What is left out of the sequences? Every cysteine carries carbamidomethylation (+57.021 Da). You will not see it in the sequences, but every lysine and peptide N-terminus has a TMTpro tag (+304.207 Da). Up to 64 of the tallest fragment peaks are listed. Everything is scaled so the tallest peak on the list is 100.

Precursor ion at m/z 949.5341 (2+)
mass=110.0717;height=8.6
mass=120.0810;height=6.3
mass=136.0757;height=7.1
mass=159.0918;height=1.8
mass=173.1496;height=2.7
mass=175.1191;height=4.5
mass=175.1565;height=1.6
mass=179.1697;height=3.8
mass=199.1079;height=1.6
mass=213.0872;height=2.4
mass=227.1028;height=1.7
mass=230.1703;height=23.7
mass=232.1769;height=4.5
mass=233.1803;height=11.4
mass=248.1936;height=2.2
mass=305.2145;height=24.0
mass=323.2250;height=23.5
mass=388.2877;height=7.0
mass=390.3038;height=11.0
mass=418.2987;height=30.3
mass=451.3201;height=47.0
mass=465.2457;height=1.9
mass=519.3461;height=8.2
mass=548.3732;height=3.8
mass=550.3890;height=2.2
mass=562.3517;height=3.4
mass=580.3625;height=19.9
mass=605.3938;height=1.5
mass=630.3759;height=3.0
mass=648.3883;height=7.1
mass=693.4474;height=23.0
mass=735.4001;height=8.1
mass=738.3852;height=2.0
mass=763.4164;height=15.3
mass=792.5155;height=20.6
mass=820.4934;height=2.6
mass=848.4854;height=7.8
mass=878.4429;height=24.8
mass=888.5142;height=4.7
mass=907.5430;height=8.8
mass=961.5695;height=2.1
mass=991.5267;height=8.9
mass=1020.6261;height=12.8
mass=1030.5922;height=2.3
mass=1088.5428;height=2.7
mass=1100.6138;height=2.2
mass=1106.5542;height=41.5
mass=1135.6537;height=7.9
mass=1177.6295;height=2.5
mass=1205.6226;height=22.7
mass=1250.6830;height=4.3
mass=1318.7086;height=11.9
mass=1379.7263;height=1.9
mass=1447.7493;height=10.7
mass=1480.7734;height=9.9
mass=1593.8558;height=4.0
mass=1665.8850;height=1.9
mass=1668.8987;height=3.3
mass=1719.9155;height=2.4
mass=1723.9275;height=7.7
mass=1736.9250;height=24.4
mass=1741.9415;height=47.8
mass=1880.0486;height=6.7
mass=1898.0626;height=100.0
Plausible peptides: {"LTEDDLDVLEK": "confident"}
Formula: C71[13C]14H142N14[15N]4O29; Theoretical neutral mass: 1897.0541 Da; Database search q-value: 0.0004; Measured neutral mass: 1897.054 Da
Labelled peaks:
mass=110.0717;height=8.6 "?"
mass=120.0810;height=6.3 "?"
mass=136.0757;height=7.1 "?"
mass=159.0918;height=1.8 "?"
mass=173.1496;height=2.7 "?"
mass=175.1191;height=4.5 "?"
mass=175.1565;height=1.6 "?"
mass=179.1697;height=3.8 "?"
mass=199.1079;height=1.6 "?"
mass=213.0872;height=2.4 "?"
mass=227.1028;height=1.7 "?"
mass=230.1703;height=23.7 "?"
mass=232.1769;height=4.5 "?"
mass=233.1803;height=11.4 "?"
mass=248.1936;height=2.2 "?"
mass=305.2145;height=24.0 "whole tag"
mass=323.2250;height=23.5 "?"
mass=388.2877;height=7.0 "?"
mass=390.3038;height=11.0 "a1"
mass=418.2987;height=30.3 "b1"
mass=451.3201;height=47.0 "y1"
mass=465.2457;height=1.9 "?"
mass=519.3461;height=8.2 "b2"
mass=548.3732;height=3.8 "?"
mass=550.3890;height=2.2 "?"
mass=562.3517;height=3.4 "y2-H2O"
mass=580.3625;height=19.9 "y2"
mass=605.3938;height=1.5 "?"
mass=630.3759;height=3.0 "b3-H2O"
mass=648.3883;height=7.1 "b3"
mass=693.4474;height=23.0 "y3"
mass=735.4001;height=8.1 "?"
mass=738.3852;height=2.0 "?"
mass=763.4164;height=15.3 "b4"
mass=792.5155;height=20.6 "y4"
mass=820.4934;height=2.6 "?"
mass=848.4854;height=7.8 "?"
mass=878.4429;height=24.8 "b5"
mass=888.5142;height=4.7 "?"
mass=907.5430;height=8.8 "y5"
mass=961.5695;height=2.1 "?"
mass=991.5267;height=8.9 "b6"
mass=1020.6261;height=12.8 "y6"
mass=1030.5922;height=2.3 "?"
mass=1088.5428;height=2.7 "b7-H2O"
mass=1100.6138;height=2.2 "?"
mass=1106.5542;height=41.5 "b7"
mass=1135.6537;height=7.9 "y7"
mass=1177.6295;height=2.5 "a8"
mass=1205.6226;height=22.7 "b8"
mass=1250.6830;height=4.3 "y8"
mass=1318.7086;height=11.9 "b9"
mass=1379.7263;height=1.9 "y9"
mass=1447.7493;height=10.7 "b10"
mass=1480.7734;height=9.9 "y10"
mass=1593.8558;height=4.0 "?"
mass=1665.8850;height=1.9 "?"
mass=1668.8987;height=3.3 "?"
mass=1719.9155;height=2.4 "?"
mass=1723.9275;height=7.7 "?"
mass=1736.9250;height=24.4 "?"
mass=1741.9415;height=47.8 "?"
mass=1880.0486;height=6.7 "?"
mass=1898.0626;height=100.0 "parent"

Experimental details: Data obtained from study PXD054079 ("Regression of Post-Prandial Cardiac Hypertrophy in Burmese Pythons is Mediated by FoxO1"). The sample was taken from Python bivittatus. The sample: material: heart ventricle tissue; mixed: pooled feeding timepoints (TMT multiplex). The digestion used trypsin. Measured on Q Exactive HF-X. Peaks come from MaxQuant's processed lists, in which most multiply charged fragments are given as 1+.